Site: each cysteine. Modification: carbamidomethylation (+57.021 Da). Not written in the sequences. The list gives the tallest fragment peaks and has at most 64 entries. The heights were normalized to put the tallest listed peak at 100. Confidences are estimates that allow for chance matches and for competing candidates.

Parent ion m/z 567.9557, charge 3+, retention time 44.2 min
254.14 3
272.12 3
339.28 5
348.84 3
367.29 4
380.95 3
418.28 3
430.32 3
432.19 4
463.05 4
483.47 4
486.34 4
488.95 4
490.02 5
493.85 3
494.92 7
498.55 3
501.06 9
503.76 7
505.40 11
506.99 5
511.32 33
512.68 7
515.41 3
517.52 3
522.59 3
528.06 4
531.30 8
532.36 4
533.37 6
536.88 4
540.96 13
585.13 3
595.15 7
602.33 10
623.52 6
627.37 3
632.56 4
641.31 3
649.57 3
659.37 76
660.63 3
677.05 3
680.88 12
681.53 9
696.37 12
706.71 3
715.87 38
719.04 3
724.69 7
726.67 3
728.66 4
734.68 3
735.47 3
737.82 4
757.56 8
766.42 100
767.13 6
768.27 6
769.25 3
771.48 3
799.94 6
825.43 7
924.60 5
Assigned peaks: y4 418.28 | y5 +S[+27.9949] 533.37 | y6 +Y 696.37 | y7 +E 825.43 | y8 +V 924.60 | y9 2+ +H 531.30 | y11 2+ +AA 602.33 | y12 2+ +N 659.37 | y13 2+ +I 715.87 | y14 2+ +T 766.42 | y14 3+ 511.32 | b3 +GIT 272.12 | b7 641.31 | y14-H2O 3+ 505.40
Interpretation: GITINAAHVEYS[+27.9949]TAAR (80%); alternatively GITINAAHVEYST[+27.9949]AAR (5%)
The peaks do not settle the modification site.

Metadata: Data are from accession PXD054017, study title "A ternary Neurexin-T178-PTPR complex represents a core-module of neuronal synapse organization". The study covers Mus musculus and Rattus norvegicus. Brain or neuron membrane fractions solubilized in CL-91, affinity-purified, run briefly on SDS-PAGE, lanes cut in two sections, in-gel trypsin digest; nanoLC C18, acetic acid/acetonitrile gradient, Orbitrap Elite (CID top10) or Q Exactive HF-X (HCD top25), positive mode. Experimental condition: material: brain membrane fraction; treatment: affinity purification with anti-NRX1-3; method: Orbitrap Elite, CID top10. The enzyme used for digestion was trypsin. Fragment m/z values are accurate only to about 0.5.